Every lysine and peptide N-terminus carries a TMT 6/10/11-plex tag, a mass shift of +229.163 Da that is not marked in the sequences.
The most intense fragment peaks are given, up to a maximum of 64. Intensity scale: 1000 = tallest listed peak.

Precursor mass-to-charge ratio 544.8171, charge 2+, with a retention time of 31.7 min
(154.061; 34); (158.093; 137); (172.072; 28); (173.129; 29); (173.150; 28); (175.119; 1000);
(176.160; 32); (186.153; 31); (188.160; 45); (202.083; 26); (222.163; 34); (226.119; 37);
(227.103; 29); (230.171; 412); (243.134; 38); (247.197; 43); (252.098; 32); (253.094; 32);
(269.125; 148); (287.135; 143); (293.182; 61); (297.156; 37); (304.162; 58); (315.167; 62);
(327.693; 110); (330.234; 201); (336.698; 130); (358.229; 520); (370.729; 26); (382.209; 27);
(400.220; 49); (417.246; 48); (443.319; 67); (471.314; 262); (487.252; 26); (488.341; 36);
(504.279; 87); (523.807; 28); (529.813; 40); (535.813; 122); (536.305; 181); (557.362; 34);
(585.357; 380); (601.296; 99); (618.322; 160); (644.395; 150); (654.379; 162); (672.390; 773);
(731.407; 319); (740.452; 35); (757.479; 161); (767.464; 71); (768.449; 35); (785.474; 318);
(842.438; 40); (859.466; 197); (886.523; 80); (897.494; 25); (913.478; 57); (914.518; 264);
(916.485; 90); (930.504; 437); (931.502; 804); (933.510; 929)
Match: QINSLER [0.50]; or QLNSLER [0.50]
The I/L forms fit the peaks equally well.
Peak labels (top candidate):
  158.093 y1-17
  175.119 y1
  202.083 NS internal
  230.171 cleaved tag
  243.134 LE internal
  287.135 y2-17
  297.156 INS-18 internal
  304.162 y2
  315.167 INS internal
  330.234 a1
  358.229 b1
  400.220 y3-17
  417.246 y3
  443.319 a2
  471.314 b2
  487.252 y4-17
  504.279 y4
  535.813 precursor-18^2
  536.305 precursor-17^2
  557.362 a3
  585.357 b3
  601.296 y5-17
  618.322 y5
  644.395 a4
  654.379 b4-18
  672.390 b4
  731.407 y6
  757.479 a5
  767.464 b5-18
  768.449 b5-17
  785.474 b5
  886.523 a6
  897.494 b6-17
  914.518 b6

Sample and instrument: The sample analysed here came from Drosophila melanogaster. Recorded for this sample: run type: fraction series; strain: w1118; material: thorax (skeletal muscle), male; mixed conditions: age 1 week and 8 weeks; fraction: 12. The proteins underwent trypsin digestion. The instrument was Orbitrap Fusion, and the fragmentation method was HCD.